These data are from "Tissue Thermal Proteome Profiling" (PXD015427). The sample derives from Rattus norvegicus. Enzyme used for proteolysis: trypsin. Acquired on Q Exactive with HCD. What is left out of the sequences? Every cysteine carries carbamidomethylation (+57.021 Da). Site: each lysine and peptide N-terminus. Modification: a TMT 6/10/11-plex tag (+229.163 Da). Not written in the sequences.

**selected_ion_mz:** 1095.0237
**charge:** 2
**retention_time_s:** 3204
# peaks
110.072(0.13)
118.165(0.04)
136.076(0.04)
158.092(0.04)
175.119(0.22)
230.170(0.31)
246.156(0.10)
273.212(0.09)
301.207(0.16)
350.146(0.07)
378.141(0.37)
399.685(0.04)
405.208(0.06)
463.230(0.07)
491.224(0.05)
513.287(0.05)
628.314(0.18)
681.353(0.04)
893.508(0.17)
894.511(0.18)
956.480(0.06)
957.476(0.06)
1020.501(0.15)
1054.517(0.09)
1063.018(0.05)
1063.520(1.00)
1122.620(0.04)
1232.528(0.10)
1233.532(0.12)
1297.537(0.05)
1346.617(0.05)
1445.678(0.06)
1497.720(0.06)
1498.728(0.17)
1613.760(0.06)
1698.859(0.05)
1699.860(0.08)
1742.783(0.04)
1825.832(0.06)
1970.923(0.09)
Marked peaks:
175.119  y(1) +R
405.208  y(3) +TE
681.353  y(5) +YI
893.508  y(7) +LV
1497.720  y(12)
301.207  b(1) +A
158.092  y(1)-NH3
513.287  b(3)-CH4SO
628.314  b(4)-CH4SO
1232.528  b(9)-CH4SO
273.212  a(1)
1063.018  precursor-CH4SO++
136.076  imm. Y
230.170  tag ion
894.511  y(7) isotope
1233.532  b(9)-CH4SO isotope
Matches:
* AM[+15.9949]EDSCELDLVYITER: probable, 90%
PTMs: oxidation on M2
Mass error: +4.5 ppm
Observed mass: 2188.033 Da